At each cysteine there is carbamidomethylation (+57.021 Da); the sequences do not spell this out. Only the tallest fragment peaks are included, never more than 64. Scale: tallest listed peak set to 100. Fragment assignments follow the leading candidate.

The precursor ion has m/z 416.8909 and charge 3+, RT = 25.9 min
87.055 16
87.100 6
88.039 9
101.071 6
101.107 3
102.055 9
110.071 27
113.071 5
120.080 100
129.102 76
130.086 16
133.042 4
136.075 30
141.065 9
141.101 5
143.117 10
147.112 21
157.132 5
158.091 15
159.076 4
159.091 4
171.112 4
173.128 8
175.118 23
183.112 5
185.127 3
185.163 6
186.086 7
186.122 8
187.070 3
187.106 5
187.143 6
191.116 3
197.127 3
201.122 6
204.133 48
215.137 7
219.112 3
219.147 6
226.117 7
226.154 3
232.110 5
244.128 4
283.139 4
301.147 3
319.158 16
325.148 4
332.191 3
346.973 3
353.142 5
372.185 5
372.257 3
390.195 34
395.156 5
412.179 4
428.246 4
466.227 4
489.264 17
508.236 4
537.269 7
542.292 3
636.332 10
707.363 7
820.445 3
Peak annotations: [(147.112, "y1"), (204.133, "y2"), (319.158, "y3"), (390.195, "y4"), (489.264, "y5"), (636.332, "y6"), (707.363, "y7"), (820.445, "y8"), (186.086, "b2"), (542.292, "b5"), (129.102, "y1-H2O"), (130.086, "y1-NH3"), (186.122, "y2-H2O"), (187.106, "y2-NH3"), (301.147, "y3-H2O"), (372.185, "y4-H2O"), (412.179, "b4-NH3"), (87.055, "a1"), (158.091, "a2"), (143.117, "int(VA-CO)"), (157.132, "int(IA-CO)"), (159.076, "int(AD-CO)"), (171.112, "int(VA)"), (185.127, "int(IA)"), (187.070, "int(AD)"), (191.116, "int(AF-CO)"), (219.112, "int(AF)"), (244.128, "int(DK)"), (428.246, "int(ADKI)"), (88.039, "immonium D"), (101.107, "immonium K"), (120.080, "immonium F")]
Proposed sequence: NADKIAFVADGK (very strong)
Modified residues: none; Molecular formula: C55H89N15O18; Monoisotopic mass: 1247.6510 Da; Cleavages seen: 9 of 11; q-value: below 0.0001; Residues the ladder does not order: N1-A2, D3-K4

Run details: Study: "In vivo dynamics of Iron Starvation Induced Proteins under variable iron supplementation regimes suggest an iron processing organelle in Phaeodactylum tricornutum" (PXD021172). The specimen is from Phaeodactylum tricornutum. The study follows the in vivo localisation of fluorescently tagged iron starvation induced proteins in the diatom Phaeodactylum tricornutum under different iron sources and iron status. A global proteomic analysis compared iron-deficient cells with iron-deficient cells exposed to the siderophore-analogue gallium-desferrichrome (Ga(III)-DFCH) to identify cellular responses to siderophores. Experimental condition: material: cells. Digestion was done with trypsin. Tandem mass spectra were obtained on Q Exactive Plus.